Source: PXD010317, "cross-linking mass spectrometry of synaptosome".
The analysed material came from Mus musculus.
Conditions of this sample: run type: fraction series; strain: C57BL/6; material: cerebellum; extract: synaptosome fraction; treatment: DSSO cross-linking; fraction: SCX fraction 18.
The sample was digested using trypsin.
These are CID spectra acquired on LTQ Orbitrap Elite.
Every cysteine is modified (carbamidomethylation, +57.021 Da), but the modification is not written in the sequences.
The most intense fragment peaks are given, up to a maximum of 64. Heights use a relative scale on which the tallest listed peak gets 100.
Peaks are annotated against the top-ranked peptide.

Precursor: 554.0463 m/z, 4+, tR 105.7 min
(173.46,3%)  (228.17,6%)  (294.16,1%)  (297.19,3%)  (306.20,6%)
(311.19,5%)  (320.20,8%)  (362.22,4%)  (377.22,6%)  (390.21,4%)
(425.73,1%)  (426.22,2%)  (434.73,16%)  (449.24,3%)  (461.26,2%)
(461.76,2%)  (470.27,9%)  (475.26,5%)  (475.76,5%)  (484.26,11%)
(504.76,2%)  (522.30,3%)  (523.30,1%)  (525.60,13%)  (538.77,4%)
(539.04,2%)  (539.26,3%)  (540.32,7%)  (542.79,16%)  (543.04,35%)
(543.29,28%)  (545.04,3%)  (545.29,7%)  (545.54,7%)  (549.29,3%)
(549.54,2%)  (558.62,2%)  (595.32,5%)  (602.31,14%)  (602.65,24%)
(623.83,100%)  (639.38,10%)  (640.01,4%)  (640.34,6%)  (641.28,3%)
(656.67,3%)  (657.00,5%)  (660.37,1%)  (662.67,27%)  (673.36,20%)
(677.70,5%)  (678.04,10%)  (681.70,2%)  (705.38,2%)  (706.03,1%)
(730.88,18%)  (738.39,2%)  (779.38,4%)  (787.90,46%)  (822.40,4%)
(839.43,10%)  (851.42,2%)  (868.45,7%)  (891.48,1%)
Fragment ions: y4 = 549.29, y9(2+) = 538.77, y10(2+) +L = 595.32, y11(2+) +G = 623.83, y12(2+) +V = 673.36, y12(3+) = 449.24, y13(2+) +D = 730.88, y14(2+) +N = 787.90, y14(3+) = 525.60, y15(3+) +V = 558.62, y19(3+) = 662.67, b2 +VK = 228.17, b6 = 540.32, b7 +V = 639.38, b7(2+) = 320.20, b8(2+) +N = 377.22, b9 +D = 868.45, b9(2+) = 434.73, b10(2+) +V = 484.26, y14-NH3(2+) = 779.38, b6-H2O = 522.30, b7-H2O(2+) = 311.19, b9-NH3 = 851.42, b9-H2O(2+) = 425.73, b9-NH3(2+) = 426.22, b10-H2O(2+) = 475.26, b10-NH3(2+) = 475.76, int. KPA = 297.19
Putative IDs:
1. VKPAGSVNDVGLDALDLDRMK, 0.99
Mods: none
Elemental formula: C94H161N27O32S
Monoisotopic mass: 2212.1522 Da
Precursor mass error: +1.8 ppm
Explained intensity: 59%
Protein match: Ena/VASP-like protein (Evl, P70429)
Organism: Mus musculus